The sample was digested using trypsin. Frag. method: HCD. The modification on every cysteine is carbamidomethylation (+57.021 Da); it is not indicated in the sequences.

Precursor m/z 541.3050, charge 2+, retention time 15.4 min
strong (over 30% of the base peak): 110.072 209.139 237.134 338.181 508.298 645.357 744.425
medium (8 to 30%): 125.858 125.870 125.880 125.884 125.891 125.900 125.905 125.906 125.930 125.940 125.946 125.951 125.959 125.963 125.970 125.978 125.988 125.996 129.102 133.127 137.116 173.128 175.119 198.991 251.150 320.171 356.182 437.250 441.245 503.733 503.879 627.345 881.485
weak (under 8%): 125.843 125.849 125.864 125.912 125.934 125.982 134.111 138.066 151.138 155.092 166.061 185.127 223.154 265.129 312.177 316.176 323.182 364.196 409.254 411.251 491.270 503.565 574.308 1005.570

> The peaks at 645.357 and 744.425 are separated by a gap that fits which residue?
The interval measures 99.068 and matches valine (V), residue mass 99.068.

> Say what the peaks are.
[(110.072, "immonium H"), (645.357, "y5"), (508.298, "y4"), (338.181, "b3"), (744.425, "y6"), (237.134, "internal VH"), (209.139, "internal VH-28"), (175.119, "y1"), (441.245, "y7^2"), (173.128, "a2"), (437.250, "b4"), (881.485, "y7"), (320.171, "b3-18"), (409.254, "a4"), (312.177, "y2"), (491.270, "y4-17"), (323.182, "y5^2"), (574.308, "b5")]

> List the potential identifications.
- TVHVHPVHR (secure, 99%)

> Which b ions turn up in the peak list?
b3, b4 and b5.